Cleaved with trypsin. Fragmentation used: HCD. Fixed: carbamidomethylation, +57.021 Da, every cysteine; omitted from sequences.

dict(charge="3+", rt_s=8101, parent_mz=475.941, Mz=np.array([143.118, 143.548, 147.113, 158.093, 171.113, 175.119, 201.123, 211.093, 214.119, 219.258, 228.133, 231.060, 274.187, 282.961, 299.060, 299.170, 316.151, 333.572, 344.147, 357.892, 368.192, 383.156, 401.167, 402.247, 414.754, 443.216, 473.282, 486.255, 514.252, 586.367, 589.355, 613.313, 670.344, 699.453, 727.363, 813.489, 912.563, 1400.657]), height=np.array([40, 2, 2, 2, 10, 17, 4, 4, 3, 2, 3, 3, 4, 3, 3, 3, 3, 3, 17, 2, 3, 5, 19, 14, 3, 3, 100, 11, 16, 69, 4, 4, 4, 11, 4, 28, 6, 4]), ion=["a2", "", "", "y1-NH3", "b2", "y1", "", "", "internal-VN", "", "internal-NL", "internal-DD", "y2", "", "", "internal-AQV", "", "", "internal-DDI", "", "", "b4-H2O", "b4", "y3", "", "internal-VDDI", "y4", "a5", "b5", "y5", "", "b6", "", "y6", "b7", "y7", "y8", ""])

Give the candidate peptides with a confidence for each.
AVDDIVNLLAQVR (99%)